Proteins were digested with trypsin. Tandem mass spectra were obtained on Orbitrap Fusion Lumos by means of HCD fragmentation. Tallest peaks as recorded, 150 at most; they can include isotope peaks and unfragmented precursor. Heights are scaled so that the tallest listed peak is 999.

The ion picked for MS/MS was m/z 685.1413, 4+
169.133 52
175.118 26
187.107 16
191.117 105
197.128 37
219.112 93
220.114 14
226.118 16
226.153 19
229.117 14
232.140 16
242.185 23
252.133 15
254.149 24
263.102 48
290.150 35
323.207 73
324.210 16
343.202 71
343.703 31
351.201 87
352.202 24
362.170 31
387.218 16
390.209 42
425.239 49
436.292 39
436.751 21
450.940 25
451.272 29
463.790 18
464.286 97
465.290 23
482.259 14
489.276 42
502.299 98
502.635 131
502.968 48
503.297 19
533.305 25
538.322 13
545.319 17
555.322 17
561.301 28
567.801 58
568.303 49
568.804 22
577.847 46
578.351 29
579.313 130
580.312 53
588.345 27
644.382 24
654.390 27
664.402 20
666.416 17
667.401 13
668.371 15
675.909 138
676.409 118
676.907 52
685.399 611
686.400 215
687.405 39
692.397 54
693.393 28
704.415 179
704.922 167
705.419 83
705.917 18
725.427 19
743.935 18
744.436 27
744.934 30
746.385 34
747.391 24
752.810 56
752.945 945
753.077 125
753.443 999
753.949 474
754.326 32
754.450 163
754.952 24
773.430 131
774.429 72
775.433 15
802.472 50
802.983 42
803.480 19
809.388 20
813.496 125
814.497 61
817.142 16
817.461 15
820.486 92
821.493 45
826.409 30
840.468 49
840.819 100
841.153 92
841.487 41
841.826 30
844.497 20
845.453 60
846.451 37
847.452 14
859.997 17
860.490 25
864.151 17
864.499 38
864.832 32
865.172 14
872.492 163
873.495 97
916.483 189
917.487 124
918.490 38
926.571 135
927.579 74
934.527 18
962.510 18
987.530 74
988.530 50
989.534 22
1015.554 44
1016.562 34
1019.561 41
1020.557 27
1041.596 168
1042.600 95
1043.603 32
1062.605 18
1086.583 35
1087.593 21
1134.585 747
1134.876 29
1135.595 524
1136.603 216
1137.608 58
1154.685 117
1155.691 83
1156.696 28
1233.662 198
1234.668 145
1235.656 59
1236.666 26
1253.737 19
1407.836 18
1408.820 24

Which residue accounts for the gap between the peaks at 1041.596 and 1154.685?
A residue mass of 113.084, that of leucine or isoleucine (L/I), matches the observed gap of 113.089.

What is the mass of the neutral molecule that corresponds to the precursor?
2736.536 Da = 4 × (m/z − 1.00728).

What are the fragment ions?
175.118 is y1, 390.209 is y3, 489.276 is y4, 588.345 is y5, 343.202 is y6(2+), 813.496 is y7, 926.571 is y8, 463.790 is y8(2+), 1041.596 is y9, 1154.685 is y10, 577.847 is y10(2+), 1253.737 is y11, 675.909 is y12(2+), 450.940 is y12(3+), 1407.836 is y13, 704.415 is y13(2+), 752.945 is y14(2+), 502.299 is y14(3+), 802.472 is y15(2+), 859.997 is y16(2+), 840.468 is y23(3+), 864.151 is y24(3+), 219.112 is b2, 290.150 is b3, 545.319 is b5, 644.382 is b6, 773.430 is b7, 387.218 is b7(2+), 872.492 is b8, 436.751 is b8(2+), 1019.561 is b9, 1134.585 is b10, 567.801 is b10(2+), 1233.662 is b11, 817.142 is b23(3+), 668.371 is y6-17, 667.401 is y12-17(2+), 743.935 is y14-18(2+), 744.436 is y14-17(2+), 191.117 is a2, 844.497 is a8, 169.133 is int. VP-28, 197.128 is int. VP, 226.153 is int. KP, 229.117 is int. VE, 242.185 is int. LK, 252.133 is int. PGP, 254.149 is int. VPG, 263.102 is int. FD, 351.201 is int. VPGP, 362.170 is int. VFD, 425.239 is int. PVLD, 464.286 is int. PGPVL, 538.322 is int. PVLDL, 579.313 is int. PGPVLD, 666.416 is int. PVLDLK, 220.114 is b2+i, 343.703 is y6(2+)+i, 352.202 is int. VPGP+i, 451.272 is y12(3+)+i, 465.290 is int. PGPVL+i, 502.635 is y14(3+)+i, 502.968 is y14(3+)+2i, 568.303 is b10(2+)+i, 568.804 is b10(2+)+2i, 578.351 is y10(2+)+i, 580.312 is int. PGPVLD+i, 676.409 is y12(2+)+i, 676.907 is y12(2+)+2i, 704.922 is y13(2+)+i, 705.419 is y13(2+)+2i, 705.917 is y13(2+)+3i, 744.934 is y14-17(2+)+i, 753.443 is y14(2+)+i, 753.949 is y14(2+)+2i, 754.450 is y14(2+)+3i, 774.429 is b7+i, 775.433 is b7+2i, 814.497 is y7+i, 873.495 is b8+i, 927.579 is y8+i, 1020.557 is b9+i, 1042.600 is y9+i, 1043.603 is y9+2i, 1135.595 is b10+i, 1136.603 is b10+2i, 1137.608 is b10+3i, 1155.691 is y10+i, 1156.696 is y10+2i, 1234.668 is b11+i

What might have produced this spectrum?
- FAAVRVEVFDVPGPVLDLKPVVTNR: 99%

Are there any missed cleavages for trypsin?
Uncut after R5; total 1.